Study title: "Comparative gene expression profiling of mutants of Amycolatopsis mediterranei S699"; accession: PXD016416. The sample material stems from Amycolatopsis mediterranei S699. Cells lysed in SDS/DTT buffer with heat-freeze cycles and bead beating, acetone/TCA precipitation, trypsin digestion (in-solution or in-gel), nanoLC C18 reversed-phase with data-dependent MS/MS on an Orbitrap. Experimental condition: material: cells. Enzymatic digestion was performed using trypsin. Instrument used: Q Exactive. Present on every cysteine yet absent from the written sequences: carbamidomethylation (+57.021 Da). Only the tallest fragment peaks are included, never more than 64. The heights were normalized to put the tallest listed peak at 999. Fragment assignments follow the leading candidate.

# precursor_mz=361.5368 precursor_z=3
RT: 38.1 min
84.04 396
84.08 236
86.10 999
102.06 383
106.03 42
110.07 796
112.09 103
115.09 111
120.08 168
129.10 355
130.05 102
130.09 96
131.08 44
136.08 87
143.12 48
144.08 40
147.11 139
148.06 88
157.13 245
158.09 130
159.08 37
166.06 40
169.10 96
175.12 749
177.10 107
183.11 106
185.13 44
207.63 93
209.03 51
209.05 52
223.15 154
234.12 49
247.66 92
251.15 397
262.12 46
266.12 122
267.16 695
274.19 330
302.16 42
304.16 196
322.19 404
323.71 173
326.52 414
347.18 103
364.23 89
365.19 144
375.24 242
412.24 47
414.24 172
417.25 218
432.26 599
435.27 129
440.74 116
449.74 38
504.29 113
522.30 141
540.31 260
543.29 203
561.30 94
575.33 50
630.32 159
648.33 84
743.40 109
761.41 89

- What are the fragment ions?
  y1 175.12, y2 274.19, y3 375.24, y4 432.26, y5 561.30, y6 648.33, y7 761.41, y8^2 449.74, b2 185.13, b3 322.19, b4 435.27, b5 522.30, y1-NH3 158.09, y4-H2O 414.24, y4-H2O^2 207.63, y5-H2O 543.29, y6-H2O 630.32, y7-H2O 743.40, y8-H2O^2 440.74, b5-H2O 504.29, a2 157.13, int(GT-CO) 131.08, int(GT) 159.08, int(LH-CO) 223.15, int(LH) 251.15, int(LHL) 364.23, imm. E-H2O 84.04, imm. L/I 86.10, imm. E 102.06, imm. H 110.07, imm. R-NH3 112.09

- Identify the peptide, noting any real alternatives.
  1) ALHLSEGTVR (99%)